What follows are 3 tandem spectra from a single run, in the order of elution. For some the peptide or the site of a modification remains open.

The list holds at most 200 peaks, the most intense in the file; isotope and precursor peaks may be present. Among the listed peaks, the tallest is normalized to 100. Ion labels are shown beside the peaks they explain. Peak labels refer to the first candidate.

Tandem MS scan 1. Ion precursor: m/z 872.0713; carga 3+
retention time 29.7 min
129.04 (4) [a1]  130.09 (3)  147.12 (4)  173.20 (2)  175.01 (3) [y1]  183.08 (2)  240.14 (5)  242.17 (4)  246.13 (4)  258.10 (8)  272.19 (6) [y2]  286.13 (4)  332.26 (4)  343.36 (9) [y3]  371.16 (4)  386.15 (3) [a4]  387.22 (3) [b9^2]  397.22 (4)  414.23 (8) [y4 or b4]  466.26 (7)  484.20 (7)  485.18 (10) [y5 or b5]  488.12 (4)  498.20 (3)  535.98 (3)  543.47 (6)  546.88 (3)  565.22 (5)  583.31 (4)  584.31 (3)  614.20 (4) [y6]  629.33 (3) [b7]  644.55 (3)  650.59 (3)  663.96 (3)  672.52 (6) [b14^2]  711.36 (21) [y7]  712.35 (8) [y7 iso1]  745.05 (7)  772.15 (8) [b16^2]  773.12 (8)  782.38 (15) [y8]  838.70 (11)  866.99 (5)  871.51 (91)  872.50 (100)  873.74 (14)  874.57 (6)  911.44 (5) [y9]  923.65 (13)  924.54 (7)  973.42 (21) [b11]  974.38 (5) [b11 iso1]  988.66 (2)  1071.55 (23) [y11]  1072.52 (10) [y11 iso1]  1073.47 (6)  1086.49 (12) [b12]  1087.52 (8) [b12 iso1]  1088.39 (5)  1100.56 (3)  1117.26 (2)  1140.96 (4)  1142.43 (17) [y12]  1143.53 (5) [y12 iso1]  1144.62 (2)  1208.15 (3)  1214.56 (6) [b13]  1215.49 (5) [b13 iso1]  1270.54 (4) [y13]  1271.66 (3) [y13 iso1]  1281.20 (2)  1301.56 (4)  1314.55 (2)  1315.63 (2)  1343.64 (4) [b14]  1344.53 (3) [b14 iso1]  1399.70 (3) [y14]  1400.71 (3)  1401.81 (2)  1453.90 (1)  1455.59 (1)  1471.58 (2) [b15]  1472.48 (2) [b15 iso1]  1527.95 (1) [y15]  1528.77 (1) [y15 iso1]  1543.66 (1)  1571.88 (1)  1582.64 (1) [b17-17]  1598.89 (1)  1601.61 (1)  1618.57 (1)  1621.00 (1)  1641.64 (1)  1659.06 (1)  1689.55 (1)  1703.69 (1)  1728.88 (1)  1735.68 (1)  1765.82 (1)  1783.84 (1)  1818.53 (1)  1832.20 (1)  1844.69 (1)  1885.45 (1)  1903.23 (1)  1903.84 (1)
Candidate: RGEAASGSGAELQEQAGCEAPEAAAPR isolated at M+1
Confidence: 90%
From protein: Protein FAM8A1 (FAM8A1, Q9UBU6)
Position in protein: 76-102

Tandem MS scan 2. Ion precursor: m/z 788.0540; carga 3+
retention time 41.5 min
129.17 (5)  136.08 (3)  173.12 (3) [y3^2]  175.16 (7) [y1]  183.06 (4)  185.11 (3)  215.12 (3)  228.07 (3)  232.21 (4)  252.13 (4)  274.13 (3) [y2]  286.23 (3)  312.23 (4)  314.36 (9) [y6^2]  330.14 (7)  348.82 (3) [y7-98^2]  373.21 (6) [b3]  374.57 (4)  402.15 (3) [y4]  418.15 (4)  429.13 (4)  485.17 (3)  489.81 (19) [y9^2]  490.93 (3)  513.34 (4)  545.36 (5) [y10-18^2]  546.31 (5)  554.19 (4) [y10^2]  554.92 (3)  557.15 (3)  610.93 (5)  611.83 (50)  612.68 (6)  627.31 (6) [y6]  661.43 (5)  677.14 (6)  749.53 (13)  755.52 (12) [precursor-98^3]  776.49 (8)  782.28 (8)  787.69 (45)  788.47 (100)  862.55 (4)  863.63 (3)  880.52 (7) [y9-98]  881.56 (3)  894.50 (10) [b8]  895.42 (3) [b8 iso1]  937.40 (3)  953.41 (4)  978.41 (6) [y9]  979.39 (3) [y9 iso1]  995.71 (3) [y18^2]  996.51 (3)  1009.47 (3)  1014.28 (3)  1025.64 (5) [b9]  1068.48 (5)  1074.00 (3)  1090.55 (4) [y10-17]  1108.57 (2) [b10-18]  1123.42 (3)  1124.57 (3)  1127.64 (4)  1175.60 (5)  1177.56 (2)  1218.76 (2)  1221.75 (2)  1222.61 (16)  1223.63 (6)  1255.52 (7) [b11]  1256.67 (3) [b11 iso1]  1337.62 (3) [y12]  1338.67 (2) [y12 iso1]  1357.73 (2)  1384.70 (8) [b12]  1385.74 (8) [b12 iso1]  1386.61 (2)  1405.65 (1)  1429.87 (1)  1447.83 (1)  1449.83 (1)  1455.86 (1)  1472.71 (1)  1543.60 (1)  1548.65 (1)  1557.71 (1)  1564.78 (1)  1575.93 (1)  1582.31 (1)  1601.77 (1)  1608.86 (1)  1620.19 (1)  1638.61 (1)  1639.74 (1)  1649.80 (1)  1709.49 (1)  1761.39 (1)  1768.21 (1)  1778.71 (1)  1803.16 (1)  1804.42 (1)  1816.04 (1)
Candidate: SERPPTILMTEEPSS[Phospho]PKGAVR
Confidence: 95%
Calculated mass: 2361.1400 Da
Bonds covered: 10 of 20
From protein: F-actin-uncapping protein LRRC16A (CARMIL1, Q5VZK9)
Position in protein: 1080-1100

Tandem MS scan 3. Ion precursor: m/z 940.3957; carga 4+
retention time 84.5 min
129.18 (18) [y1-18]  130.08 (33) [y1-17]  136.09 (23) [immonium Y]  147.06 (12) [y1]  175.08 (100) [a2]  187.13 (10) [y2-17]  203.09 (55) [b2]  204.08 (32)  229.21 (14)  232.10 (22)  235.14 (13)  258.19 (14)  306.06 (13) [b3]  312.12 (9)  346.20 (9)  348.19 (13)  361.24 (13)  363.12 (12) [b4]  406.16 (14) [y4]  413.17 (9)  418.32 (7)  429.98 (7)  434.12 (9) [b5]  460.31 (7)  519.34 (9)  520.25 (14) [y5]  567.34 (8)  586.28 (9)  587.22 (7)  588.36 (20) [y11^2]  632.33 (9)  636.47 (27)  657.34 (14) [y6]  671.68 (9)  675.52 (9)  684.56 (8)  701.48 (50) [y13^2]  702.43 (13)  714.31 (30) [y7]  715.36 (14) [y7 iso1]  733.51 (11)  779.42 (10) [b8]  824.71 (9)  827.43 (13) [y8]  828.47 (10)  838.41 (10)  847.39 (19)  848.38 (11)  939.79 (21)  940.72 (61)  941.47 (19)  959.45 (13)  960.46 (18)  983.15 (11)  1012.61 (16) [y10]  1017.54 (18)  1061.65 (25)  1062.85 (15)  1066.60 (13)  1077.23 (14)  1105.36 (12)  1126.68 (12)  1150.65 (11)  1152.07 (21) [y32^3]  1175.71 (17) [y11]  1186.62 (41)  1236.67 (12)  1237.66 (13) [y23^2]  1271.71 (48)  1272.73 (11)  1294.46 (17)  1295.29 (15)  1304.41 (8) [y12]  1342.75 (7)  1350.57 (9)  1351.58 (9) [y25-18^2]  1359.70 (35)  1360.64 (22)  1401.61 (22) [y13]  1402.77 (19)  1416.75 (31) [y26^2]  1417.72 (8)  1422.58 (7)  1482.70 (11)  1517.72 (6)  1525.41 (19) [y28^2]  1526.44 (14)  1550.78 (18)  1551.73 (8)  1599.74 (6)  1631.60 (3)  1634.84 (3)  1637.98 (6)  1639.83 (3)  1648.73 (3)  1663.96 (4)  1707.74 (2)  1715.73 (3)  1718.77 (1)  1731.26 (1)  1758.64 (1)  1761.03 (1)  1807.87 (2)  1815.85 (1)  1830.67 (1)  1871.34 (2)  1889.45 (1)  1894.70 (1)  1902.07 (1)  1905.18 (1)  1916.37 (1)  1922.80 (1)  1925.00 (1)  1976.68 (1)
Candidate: MACGAEFS[-18.0106]M[+15.9949]IMDCKGNLYSFGCPEYGQLGHNSDGK
Confidence: 15%
Other contenders: MACGAEFSM[+15.9949]IMD[-18.0106]CKGNLYSFGCPEYGQLGHNSDGK 10%; MACGAE[-18.0106]FSM[+15.9949]IMDCKGNLYSFGCPEYGQLGHNSDGK 10%
Localization is not certain.

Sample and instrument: Sample species: Homo sapiens. Proteolysis: trypsin. Mass spectrometer Orbitrap Fusion, fragmentation HCD. Fragment masses are of low resolution, good to about 0.5 m/z.